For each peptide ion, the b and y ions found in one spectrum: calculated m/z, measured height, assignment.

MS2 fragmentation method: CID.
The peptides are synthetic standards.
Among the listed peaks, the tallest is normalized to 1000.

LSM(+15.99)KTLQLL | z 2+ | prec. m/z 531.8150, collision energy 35
201.123 [55] [b2],
245.186 [271] [y2],
289.154 [1] [b5^2],
348.159 [31] [b3],
358.239 [1] [y6^2],
373.245 [75] [y3],
409.726 [205] [b7^2],
431.757 [110] [y7^2],
466.268 [1000] [b8^2],
475.273 [226] [y8^2],
476.254 [66] [b4],
486.329 [39] [y4],
577.301 [57] [b5],
587.376 [36] [y5],
690.385 [161] [b6],
715.471 [113] [y6],
818.444 [541] [b7],
862.507 [189] [y7],
931.528 [91] [b8],
949.539 [50] [y8]

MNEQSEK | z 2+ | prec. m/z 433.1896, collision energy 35
147.113 [124] [y1],
246.091 [668] [b2],
246.127 [668] [y4^2],
276.155 [79] [y2],
363.187 [351] [y3],
375.133 [73] [b3],
491.246 [204] [y4],
590.224 [49] [b5],
620.289 [1000] [y5],
734.332 [783] [y6]

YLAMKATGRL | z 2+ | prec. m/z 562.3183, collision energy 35
259.158 [5] [y5^2],
277.155 [354] [b2],
288.203 [19] [y2],
304.167 [7] [b5^2],
323.206 [100] [y6^2],
345.224 [98] [y3],
348.192 [702] [b3],
388.726 [153] [y7^2],
390.210 [6] [b7^2],
418.720 [12] [b8^2],
424.245 [921] [y8^2],
446.272 [313] [y4],
479.232 [109] [b4],
480.787 [256] [y9^2],
496.771 [467] [b9^2],
517.309 [1000] [y5],
607.327 [49] [b5],
645.404 [616] [y6],
678.364 [123] [b6],
776.445 [448] [y7],
779.412 [75] [b7],
836.433 [15] [b8],
847.482 [582] [y8],
960.566 [6] [y9],
992.535 [42] [b9]